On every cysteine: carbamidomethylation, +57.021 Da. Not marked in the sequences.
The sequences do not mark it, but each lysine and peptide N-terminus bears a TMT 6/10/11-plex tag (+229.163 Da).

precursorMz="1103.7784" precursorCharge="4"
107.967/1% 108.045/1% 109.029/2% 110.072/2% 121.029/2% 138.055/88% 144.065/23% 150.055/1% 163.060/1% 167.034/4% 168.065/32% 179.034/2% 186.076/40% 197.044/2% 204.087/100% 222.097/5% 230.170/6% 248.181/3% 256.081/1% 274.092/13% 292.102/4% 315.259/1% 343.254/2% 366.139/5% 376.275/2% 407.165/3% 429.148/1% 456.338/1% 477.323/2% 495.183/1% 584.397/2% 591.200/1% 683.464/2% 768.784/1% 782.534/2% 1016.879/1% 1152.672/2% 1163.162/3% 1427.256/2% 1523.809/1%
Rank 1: no peptide assigned
Observed mass: 4411.084 Da

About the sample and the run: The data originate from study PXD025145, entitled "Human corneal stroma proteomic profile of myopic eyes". Species: Homo sapiens. Conditions of this sample: run type: fraction series; material: corneal stroma tissue (surgical lenticule); clinical group: myopia; tmt channels: low myopia (3 pools) and high myopia (3 pools); fraction: fraction 14. Protein cleavage by trypsin. Which instrument and fragmentation? Q Exactive and HCD.